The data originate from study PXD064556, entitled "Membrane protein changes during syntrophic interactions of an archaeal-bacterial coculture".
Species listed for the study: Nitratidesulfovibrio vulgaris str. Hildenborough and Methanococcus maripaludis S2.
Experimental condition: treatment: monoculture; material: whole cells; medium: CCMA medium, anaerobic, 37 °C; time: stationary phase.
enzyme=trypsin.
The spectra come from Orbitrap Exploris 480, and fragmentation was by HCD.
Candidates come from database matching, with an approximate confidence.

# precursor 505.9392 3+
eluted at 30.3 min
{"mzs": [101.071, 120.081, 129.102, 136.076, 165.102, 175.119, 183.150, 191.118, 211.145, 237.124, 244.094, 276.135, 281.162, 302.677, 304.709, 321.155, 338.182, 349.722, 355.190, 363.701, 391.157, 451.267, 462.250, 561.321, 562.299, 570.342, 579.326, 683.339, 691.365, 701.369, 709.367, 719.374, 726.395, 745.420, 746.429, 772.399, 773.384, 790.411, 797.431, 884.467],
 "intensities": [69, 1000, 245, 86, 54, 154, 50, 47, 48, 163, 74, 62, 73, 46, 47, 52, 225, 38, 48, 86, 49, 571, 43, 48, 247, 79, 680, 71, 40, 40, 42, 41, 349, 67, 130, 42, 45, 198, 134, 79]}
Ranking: {"LKNEFSAFQLYR": "very strong, 98%"}
Modified residues: none | Elemental formula: C71H106N18O19 | Precursor error: +5.0 ppm | Cleavages seen: 7 of 11 | Protein: Anthranilate synthase component 1 (trpE, Q6LYI5) | Protein positions: 201-212 | Observed mass: 1514.796 Da
Peak annotations: 120.08 F immonium, 579.33 y4, 451.27 y3, 726.40 y5, 562.30 y4-NH3, 338.18 y2, 790.41 b7, 175.12 y1, 797.43 y6, 136.08 Y immonium, 363.70 y5(2+), 884.47 y7, 244.09 NE internal, 101.07 Q immonium, 276.14 FQ internal, 321.16 y2-NH3, 355.19 y5-NH3(2+), 773.38 b7-NH3, 709.37 y5-NH3, 772.40 b7-H2O, 719.37 b6, 701.37 b6-H2O